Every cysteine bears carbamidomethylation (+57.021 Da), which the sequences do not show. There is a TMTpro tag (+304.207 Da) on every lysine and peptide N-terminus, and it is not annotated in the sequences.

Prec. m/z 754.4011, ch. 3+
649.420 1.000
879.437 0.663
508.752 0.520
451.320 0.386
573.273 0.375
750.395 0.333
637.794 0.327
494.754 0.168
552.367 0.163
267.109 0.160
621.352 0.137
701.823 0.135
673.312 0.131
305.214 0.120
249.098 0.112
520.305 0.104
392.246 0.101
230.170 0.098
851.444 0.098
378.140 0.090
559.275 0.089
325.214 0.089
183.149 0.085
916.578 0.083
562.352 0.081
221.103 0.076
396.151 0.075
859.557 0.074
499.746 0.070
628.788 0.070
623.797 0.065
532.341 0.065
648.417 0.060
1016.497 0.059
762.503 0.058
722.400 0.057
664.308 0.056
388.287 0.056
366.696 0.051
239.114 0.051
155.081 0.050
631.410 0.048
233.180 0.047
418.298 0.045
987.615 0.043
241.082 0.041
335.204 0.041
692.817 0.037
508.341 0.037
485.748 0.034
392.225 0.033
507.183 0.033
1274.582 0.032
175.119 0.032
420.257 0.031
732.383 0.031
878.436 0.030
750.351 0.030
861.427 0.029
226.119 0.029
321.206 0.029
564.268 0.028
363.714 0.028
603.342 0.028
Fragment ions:
451.320,y1 +K
552.367,y2 +T
649.420,y3 +P
325.214,y3²⁺
762.503,y4 +L
859.557,y5 +P
916.578,y6 +G
987.615,y7 +A
392.246,b1 +S
520.305,b2 +Q
621.352,b3 +T
750.395,b4 +E
879.437,b5 +E
1016.497,b6 +H
508.752,b6²⁺
573.273,b7²⁺ +E
1274.582,b8 +E
637.794,b8²⁺
673.312,b9²⁺ +A
701.823,b10²⁺ +G
750.351,b11²⁺ +P
631.410,y3-H2O
603.342,b3-H2O
732.383,b4-H2O
861.427,b5-H2O
499.746,b6-H2O²⁺
564.268,b7-H2O²⁺
628.788,b8-H2O²⁺
664.308,b9-H2O²⁺
692.817,b10-H2O²⁺
722.400,a4
851.444,a5
155.081,int. GP
226.119,int. AGP
239.114,int. EH-CO
249.098,int. EH-H2O
267.109,int. EH
378.140,int. EEH-H2O
396.151,int. EEH
305.214,whole tag
Rank 1: SQTEEHEEAGPLPTK - 99%
Error: -0.8 ppm
Measured neutral mass: 2260.181 Da

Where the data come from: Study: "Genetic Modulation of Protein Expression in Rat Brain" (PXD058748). Species: Rattus norvegicus. Experimental condition: material: whole brain. Protease for the digest: trypsin. The instrument in this experiment was Orbitrap Fusion; ions were fragmented by HCD.